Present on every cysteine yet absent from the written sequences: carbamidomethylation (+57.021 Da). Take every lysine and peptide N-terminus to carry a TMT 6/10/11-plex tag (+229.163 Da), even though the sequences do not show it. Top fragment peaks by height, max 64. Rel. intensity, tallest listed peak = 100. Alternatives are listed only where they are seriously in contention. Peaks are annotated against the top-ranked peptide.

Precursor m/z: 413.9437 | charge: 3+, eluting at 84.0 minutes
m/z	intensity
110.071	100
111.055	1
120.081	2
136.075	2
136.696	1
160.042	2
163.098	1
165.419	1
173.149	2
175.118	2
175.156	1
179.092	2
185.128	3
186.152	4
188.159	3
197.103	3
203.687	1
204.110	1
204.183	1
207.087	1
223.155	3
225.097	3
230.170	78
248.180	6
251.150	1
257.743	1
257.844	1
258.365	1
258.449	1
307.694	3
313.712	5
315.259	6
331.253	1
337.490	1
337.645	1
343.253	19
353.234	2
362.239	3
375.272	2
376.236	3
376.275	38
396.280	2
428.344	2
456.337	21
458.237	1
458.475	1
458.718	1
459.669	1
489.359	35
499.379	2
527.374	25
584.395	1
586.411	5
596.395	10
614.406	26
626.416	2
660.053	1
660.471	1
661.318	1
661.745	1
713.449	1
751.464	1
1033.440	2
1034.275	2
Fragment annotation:
ion	m/z
imm. H	110.071
intact tag	230.170
y(1)	376.275
y(2)	489.359
b(4)	614.406
b(3)	527.374
b(2)	456.337
b(1)	343.253
b(4)-H2O	596.395
a(1)	315.259
a(4)	586.411
y(3)++	313.712
internal HL-CO	223.155
internal SH	225.097
internal SH-CO	197.103
internal LA	185.128
b(5)++	376.236
a(2)	428.344
y(3)	626.416
a(3)	499.379
y(4)	713.449
internal HL	251.150
b(5)	751.464
internal SH-H2O	207.087
Sequence: LLASHLK, secure, 99%
Formula: C52[13C]8H104N12[15N]2O13
Calculated monoisotopic mass: 1238.8116 Da
Explained intensity: 85%
Cleavages seen: 6 of 6
From protein: Adenine phosphoribosyltransferase (Aprt, P08030)
Protein's organism: Mus musculus
Residues the ladder does not order: none

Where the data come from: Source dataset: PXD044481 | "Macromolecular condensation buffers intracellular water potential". The material is from Mus musculus. Experimental condition: material: primary lung fibroblasts; tmt channels: control, hypoosmotic, hyperosmotic, low temperature, high temperature (duplicates) mixed in one run. The peptides come from proteins digested with trypsin. Acquisition: HCD on Q Exactive.